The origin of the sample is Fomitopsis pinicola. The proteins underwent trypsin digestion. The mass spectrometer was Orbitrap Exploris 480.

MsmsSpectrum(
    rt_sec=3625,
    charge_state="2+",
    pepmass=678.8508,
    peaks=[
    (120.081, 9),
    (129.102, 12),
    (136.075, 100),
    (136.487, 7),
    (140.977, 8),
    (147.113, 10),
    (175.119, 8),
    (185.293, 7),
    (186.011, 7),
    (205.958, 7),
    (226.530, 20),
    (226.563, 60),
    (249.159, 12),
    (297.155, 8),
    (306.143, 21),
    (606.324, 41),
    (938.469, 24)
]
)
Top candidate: AAYLNFAPAQYK - fairly confident, 90%
Chemical formula: C65H93N15O17
Precursor error: -0.3 ppm
Bond coverage: 4 of 11
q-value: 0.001
From protein: HCP-like protein (FOMPIDRAFT_1042199, S8E1V3)
Neutral mass: 1355.687 Da
Residues the ladder does not order: A1-Y3, N5-A7, P8-Y11
Labelled peaks: y1 at 147.113, y5 at 606.324, y8 at 938.469, b3 at 306.143, y1-H2O at 129.102, int. PAQ at 297.155, immonium F at 120.081, immonium Y at 136.075